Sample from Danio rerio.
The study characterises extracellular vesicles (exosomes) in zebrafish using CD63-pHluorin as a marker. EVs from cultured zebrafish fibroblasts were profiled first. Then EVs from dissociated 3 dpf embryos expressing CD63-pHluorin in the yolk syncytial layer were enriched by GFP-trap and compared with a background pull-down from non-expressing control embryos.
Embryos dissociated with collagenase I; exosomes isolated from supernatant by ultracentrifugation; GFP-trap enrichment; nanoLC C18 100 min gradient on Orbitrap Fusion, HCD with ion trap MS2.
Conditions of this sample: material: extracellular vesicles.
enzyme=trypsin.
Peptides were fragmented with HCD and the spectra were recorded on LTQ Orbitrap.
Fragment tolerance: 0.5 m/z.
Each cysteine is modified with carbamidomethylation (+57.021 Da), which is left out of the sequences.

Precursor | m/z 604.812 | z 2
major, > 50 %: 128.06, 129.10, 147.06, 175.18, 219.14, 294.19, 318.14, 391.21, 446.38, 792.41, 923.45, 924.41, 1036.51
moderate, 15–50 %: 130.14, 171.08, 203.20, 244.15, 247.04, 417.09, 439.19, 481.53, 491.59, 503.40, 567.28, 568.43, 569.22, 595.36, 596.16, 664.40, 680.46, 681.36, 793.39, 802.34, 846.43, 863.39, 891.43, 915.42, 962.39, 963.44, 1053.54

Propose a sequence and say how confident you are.
SDDVKEQIFK [99%]

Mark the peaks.
147.06: y1
175.18: a2
203.20: b2
294.19: y2
318.14: b3
417.09: b4
446.38: y7++
596.16: parent-H2O++
664.40: y5
792.41: y6
793.39: y6 isotope
802.34: b7
891.43: y7
915.42: b8

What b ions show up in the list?
b2, b3, b4, b7 and b8.

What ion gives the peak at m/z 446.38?
m/z 446.38 = y7++; the last 7 residues (VKEQIFK), charge 2+.